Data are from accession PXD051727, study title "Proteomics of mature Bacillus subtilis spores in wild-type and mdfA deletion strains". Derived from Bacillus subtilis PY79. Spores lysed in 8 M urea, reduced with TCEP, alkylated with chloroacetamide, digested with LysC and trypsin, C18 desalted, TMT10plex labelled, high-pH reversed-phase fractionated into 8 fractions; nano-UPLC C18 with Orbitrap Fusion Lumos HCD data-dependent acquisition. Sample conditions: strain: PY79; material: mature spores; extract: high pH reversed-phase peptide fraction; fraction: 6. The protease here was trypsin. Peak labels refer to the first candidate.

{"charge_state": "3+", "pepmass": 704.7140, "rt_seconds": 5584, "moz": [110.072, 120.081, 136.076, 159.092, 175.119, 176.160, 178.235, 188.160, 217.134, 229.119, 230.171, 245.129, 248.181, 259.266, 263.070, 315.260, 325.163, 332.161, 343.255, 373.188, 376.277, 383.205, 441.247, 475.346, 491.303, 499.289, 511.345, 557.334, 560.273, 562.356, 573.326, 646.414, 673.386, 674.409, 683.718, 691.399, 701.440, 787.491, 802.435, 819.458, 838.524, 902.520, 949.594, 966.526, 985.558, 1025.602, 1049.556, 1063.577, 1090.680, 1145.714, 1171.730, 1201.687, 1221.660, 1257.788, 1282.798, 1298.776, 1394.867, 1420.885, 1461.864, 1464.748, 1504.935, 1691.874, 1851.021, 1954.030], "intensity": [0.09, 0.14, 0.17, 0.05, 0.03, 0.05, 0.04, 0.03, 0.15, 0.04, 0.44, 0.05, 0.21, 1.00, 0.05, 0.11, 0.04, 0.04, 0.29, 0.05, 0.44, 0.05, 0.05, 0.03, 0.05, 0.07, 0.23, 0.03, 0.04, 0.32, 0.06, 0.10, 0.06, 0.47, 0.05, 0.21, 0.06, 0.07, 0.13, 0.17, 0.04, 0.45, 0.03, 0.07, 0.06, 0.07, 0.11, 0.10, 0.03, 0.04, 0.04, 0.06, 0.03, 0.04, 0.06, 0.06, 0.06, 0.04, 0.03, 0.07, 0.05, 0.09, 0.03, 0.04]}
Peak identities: y1 = 376.277, y2 = 562.356, y3 = 691.399, y4 = 819.458, y5 = 966.526, y6 = 1063.577, b1 = 343.255, b3 = 511.345, b4 = 674.409, b5 = 787.491, b6 = 902.520, b7 = 1049.556, y3-H2O = 673.386, y4-NH3 = 802.435, b7-CH4SO = 985.558, a1 = 315.260, a4 = 646.414, PF-CO internal = 217.134, ID internal = 229.119, PF internal = 245.129, DM[Oxidation] internal = 263.070, PAY internal = 332.161, PFQ internal = 373.188, PAYID internal = 560.273, immonium F = 120.081, immonium Y = 136.076, immonium W = 159.092, tag ion = 230.171
Putative peptide: [TMT6plex]-LPAYIDM[Oxidation]PFQEWK[TMT6plex]
Posterior probability: 99%
PTMs: a TMT 6/10/11-plex tag on the N-terminus, oxidation on M7 and a TMT 6/10/11-plex tag on K13
Calculated monoisotopic mass: 2111.1167 Da
Bond coverage: 11 of 12
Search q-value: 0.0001
Source protein: Uncharacterized protein YsmA (ysmA, P11469)
Protein positions: 3-15
Measured neutral mass: 2111.120 Da
Stretches of unproven order: P2-A3